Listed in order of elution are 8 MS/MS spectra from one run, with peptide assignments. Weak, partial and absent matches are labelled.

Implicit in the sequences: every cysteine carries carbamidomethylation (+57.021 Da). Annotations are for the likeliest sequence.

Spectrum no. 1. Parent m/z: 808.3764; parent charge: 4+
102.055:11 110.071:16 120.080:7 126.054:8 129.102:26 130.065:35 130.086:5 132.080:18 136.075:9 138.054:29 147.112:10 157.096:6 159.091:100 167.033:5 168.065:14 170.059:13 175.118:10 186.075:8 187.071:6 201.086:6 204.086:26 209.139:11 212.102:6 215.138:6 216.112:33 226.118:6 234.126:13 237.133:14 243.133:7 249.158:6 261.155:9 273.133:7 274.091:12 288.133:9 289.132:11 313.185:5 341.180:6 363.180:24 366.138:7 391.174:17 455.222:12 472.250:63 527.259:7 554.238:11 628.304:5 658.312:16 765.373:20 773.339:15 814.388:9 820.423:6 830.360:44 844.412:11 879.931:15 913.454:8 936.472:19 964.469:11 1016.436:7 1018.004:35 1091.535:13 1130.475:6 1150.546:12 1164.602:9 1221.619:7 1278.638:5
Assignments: 147.112 [y_1 +K], 261.155 [y_2 +N], 472.250 [y_4 +PN], 658.312 [y_6 +GE], 773.339 [y_7 +D], 830.360 [y_8 +G], 1016.436 [y_9 +W], 1130.475 [y_10 +N], 157.096 [b_2 +VG], 130.086 [y_1-NH3], 455.222 [y_4-NH3], 341.180 [b_4-H2O], 527.259 [b_5-H2O], 628.304 [b_6-H2O], 814.388 [b_7-H2O], 913.454 [b_8-H2O], 129.102 [a_2], 102.055 [E immonium], 159.091 [W immonium]
First choice: VGTTWTWVGTNKPLTEEAENWGDGEPNNK
Confidence in the match: 90%
Calculated monoisotopic mass: 3229.4952 Da | Explained intensity: 39% | Source protein: Selectin L (SELL, F7E0Z9) | Protein positions: 94-122 | Measured neutral mass: 3229.476 Da

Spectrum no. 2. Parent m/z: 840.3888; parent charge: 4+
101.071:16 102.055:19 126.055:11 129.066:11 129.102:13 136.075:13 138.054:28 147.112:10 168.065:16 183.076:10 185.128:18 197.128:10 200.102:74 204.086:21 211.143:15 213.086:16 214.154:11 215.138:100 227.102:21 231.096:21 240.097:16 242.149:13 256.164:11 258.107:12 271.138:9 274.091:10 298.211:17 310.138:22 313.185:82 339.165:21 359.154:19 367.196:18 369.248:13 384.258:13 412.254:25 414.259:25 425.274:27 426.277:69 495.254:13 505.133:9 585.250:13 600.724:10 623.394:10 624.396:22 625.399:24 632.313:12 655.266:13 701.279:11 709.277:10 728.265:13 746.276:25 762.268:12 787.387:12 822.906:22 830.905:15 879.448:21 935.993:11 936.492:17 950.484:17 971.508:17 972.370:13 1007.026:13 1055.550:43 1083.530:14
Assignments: 147.112 [y_1 +K], 879.448 [y_7], 632.313 [y_11^2], 215.138 [b_2 +TL], 129.102 [y_1-H2O], 367.196 [y_6-NH3^2], 197.128 [b_2-H2O], 101.071 [Q immonium], 102.055 [E immonium]
First choice: TLIEVSDQESEKDGSQFSDPATDEKFQAEK
Confidence in the match: 60%
Not ruled out: other (40%)
Measured neutral mass: 3357.526 Da

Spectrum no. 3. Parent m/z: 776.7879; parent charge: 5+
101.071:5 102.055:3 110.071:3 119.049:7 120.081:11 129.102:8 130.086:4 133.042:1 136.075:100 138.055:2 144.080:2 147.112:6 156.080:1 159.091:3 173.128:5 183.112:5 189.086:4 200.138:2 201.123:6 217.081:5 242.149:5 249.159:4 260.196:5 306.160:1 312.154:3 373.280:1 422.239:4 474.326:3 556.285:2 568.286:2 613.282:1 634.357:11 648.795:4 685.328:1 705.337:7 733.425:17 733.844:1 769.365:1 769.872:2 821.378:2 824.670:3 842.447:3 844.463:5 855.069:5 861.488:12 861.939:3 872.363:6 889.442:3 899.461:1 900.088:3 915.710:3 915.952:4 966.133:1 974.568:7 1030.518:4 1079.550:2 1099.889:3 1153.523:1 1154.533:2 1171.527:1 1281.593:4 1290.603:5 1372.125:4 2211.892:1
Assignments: 147.112 [y_1 +K], 260.196 [y_2 +L], 373.280 [y_3 +L], 474.326 [y_4 +T], 634.357 [y_5 +C], 733.425 [y_6 +V], 861.488 [y_7 +Q], 974.568 [y_8 +L], 613.282 [b_10^2], 648.795 [b_11^2 +A], 705.337 [b_12^2 +L], 733.844 [b_13^2 +G], 769.365 [b_14^2 +A], 1290.603 [b_24^2], 1372.125 [b_25^2 +Y], 129.102 [y_1-H2O], 130.086 [y_1-NH3], 844.463 [y_7-NH3], 422.239 [y_7-H2O^2], 1281.593 [b_24-H2O^2], 173.128 [internal-TV-CO], 183.112 [internal-TV-H2O], 189.086 [internal-SE-CO], 201.123 [internal-TV], 217.081 [internal-SE], 242.149 [internal-LQ], 101.071 [Q immonium], 102.055 [E immonium], 110.071 [H immonium], 120.081 [F immonium], 133.042 [C(cam) immonium], 136.075 [Y immonium], 769.872 [b_14^2 isotope]
First choice: MSEKRSDEVYALGAFDGLHTVEGSYYLQVCTLLK
Confidence in the match: 90%
Calculated monoisotopic mass: 3878.8859 Da | Explained intensity: 77% | Source protein: Pantetheinase (VNN1, F6Z129) | Protein positions: 370-403 | Measured neutral mass: 3878.903 Da

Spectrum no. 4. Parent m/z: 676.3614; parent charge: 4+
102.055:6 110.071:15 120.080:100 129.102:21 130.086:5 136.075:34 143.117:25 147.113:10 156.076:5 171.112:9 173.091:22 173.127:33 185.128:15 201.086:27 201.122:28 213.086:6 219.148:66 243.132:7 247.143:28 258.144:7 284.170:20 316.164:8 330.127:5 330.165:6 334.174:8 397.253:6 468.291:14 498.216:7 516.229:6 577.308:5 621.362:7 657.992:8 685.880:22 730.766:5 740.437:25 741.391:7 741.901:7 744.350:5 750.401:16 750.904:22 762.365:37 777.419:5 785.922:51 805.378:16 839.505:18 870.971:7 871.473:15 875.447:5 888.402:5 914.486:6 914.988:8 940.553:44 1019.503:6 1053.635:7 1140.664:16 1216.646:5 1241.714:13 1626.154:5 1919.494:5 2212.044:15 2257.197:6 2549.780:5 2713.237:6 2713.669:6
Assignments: 147.113 [y_1 +K], 1019.503 [y_9], 201.122 [b_2 +TV], 258.144 [b_3 +G], 741.391 [b_7], 785.922 [b_15^2], 870.971 [b_17^2 +LG], 129.102 [y_1-H2O], 130.086 [y_1-NH3], 777.419 [b_15-NH3^2], 173.127 [a_2], 102.055 [E immonium]
First choice: TVGWSPLM(ox)LAALTGRLGM(ox)AQQLVEK
Confidence in the match: 75%
Not ruled out: other (25%)
Measured neutral mass: 2701.416 Da

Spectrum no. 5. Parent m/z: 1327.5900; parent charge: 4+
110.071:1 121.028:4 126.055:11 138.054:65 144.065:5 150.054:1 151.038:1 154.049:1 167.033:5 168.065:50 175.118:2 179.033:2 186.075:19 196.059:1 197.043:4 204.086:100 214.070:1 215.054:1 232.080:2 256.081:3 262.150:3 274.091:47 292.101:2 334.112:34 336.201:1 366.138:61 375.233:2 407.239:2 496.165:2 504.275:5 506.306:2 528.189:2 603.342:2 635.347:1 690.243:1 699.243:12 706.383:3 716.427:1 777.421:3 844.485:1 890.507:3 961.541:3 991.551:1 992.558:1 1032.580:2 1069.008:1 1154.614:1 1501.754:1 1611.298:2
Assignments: -
First choice: unassigned
Measured neutral mass: 5306.331 Da

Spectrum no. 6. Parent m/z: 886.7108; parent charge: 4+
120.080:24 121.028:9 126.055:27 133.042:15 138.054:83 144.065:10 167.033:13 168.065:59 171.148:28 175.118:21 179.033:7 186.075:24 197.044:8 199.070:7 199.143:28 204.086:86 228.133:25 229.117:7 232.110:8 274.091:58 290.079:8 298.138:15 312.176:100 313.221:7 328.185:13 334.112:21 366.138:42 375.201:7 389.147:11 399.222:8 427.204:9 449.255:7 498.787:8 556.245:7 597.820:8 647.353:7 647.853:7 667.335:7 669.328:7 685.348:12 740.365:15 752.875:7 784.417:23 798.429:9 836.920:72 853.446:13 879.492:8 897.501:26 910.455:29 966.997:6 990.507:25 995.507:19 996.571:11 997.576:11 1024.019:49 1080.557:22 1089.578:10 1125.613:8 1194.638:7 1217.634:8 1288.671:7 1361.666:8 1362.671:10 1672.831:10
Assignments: 175.118 [y_1 +R], 312.176 [y_2 +H], 427.204 [y_3 +D], 556.245 [y_4 +E], 669.328 [y_5 +L], 740.365 [y_6 +A], 853.446 [y_7 +L], 990.507 [y_8 +H], 1089.578 [y_9 +V], 1217.634 [y_10 +Q], 1288.671 [y_11 +A], 752.875 [y_13^2 +SE], 1672.831 [y_15 +PA], 836.920 [y_15^2], 910.455 [y_16^2 +F], 966.997 [y_17^2 +L], 995.507 [y_18^2 +G], 1024.019 [y_19^2 +G], 1080.557 [y_20^2 +L], 199.143 [b_2 +VV], 328.185 [b_3 +E], 399.222 [b_4 +A], 685.348 [b_7 +GTQ], 784.417 [b_8 +V], 897.501 [b_9 +L], 996.571 [b_10 +V], 1125.613 [b_11 +E], 667.335 [b_7-H2O], 879.492 [b_9-H2O], 171.148 [a_2], 228.133 [internal-QV], 229.117 [internal-VE], 290.079 [internal-EC], 375.201 [internal-GGLF], 389.147 [internal-VEC], 120.080 [F immonium], 133.042 [C(cam) immonium], 997.576 [b_10 isotope]
First choice: VVEAGTQVLVECVLGGLFPASEAQVHLALEDHR
Confidence in the match: 99%
Calculated monoisotopic mass: 3542.8192 Da | Explained intensity: 56% | Measured neutral mass: 3542.814 Da

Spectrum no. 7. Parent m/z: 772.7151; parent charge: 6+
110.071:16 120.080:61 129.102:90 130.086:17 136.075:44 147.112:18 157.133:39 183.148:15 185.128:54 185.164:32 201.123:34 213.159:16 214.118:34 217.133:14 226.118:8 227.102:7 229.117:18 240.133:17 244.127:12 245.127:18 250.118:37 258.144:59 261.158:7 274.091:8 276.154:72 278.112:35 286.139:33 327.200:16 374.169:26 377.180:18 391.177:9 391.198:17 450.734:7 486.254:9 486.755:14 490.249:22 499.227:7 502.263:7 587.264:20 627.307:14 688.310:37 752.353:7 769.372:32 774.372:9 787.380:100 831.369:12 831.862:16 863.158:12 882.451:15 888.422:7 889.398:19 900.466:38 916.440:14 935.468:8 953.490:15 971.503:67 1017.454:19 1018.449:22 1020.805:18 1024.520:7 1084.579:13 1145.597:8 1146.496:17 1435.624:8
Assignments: 147.112 [y_1 +K], 276.154 [y_2 +E], 391.177 [y_3 +D], 490.249 [y_4 +V], 627.307 [y_5 +H], 774.372 [y_6 +F], 889.398 [y_7 +D], 1017.454 [y_8 +Q], 1146.496 [y_9 +E], 1435.624 [y_12 +STT], 831.369 [y_14^2 +PE], 229.117 [b_2 +DL], 587.264 [b_5 +DKD], 688.310 [b_6 +T], 787.380 [b_7 +V], 900.466 [b_8 +L], 450.734 [b_8^2], 971.503 [b_9 +A], 486.254 [b_9^2], 1084.579 [b_10 +L], 129.102 [y_1-H2O], 130.086 [y_1-NH3], 258.144 [y_2-H2O], 769.372 [b_7-H2O], 882.451 [b_8-H2O], 953.490 [b_9-H2O], 201.123 [a_2], 157.133 [internal-LA-CO], 185.128 [internal-LA], 185.164 [internal-VL-CO], 213.159 [internal-VL], 214.118 [internal-VN], 217.133 [internal-PF-CO], 227.102 [internal-EP], 244.127 [internal-DK], 245.127 [internal-PF], 250.118 [internal-NY-CO], 261.158 [internal-IF], 278.112 [internal-NY], 327.200 [internal-LVN], 374.169 [internal-PFE], 377.180 [internal-VNY], 391.198 [internal-NYI], 499.227 [internal-DFHV], 502.263 [internal-EKPF], 110.071 [H immonium], 120.080 [F immonium], 136.075 [Y immonium], 1018.449 [y_8 isotope]
First choice: DLDKDTVLALVNYIFFKGTWEKPFEPESTTEQDFHVDEK
Confidence in the match: 90%
Calculated monoisotopic mass: 4630.2432 Da | Explained intensity: 87% | Source protein: Alpha-1-antitrypsin (Spi2-5, B5BV04) | Protein positions: 202-240 | Measured neutral mass: 4630.247 Da

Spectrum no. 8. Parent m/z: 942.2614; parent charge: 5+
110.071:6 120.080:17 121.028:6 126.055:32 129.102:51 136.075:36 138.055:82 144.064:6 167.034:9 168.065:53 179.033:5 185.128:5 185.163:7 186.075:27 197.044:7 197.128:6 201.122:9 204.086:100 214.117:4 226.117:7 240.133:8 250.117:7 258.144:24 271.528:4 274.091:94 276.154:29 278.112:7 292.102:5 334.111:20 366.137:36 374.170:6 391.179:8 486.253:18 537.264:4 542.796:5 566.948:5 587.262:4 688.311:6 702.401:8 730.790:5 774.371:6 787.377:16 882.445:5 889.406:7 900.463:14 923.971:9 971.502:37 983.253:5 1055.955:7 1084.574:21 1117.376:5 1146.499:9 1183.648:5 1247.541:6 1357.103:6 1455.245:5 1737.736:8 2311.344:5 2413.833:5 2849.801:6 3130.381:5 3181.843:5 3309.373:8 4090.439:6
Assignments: 276.154 [y_2 +EK], 391.179 [y_3 +D], 774.371 [y_6 +FHV], 889.406 [y_7 +D], 1146.499 [y_9 +EQ], 1247.541 [y_10 +T], 1737.736 [y_14], 1055.955 [y_17^2 +PFE], 587.262 [b_5], 688.311 [b_6 +T], 787.377 [b_7 +V], 900.463 [b_8 +L], 971.502 [b_9 +A], 486.253 [b_9^2], 1084.574 [b_10 +L], 542.796 [b_10^2], 1183.648 [b_11 +V], 129.102 [y_1-H2O], 258.144 [y_2-H2O], 882.445 [b_8-H2O], 201.122 [a_2], 374.170 [internal-PFE], 110.071 [H immonium], 120.080 [F immonium], 136.075 [Y immonium]
First choice: DLDKDTVLALVNYIFFKGTWEKPFEPEYTTEQDFHVDEK
Confidence in the match: 90%
Calculated monoisotopic mass: 4706.2745 Da | Explained intensity: 36% | Measured neutral mass: 4706.271 Da

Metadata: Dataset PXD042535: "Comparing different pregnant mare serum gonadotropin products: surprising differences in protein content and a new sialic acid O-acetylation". This one is from Equus caballus. The study compares the protein composition and the site-specific N-glycosylation of four commercial pregnant mare serum gonadotropin (equine chorionic gonadotropin) products by proteomics. Each product is one run, analysed for protein identification and glycopeptides. 50 µg of each product digested by modified FASP (3K MWCO filter, DTT reduction, iodoacetamide alkylation) with trypsin or GluC for 16 h, C18 ZipTip desalting; LC-MS/MS on Q Exactive. Sample conditions: material: pregnant mare serum gonadotropin product; product: company A. Proteins were proteolysed with trypsin. Instrument for these spectra: Q Exactive.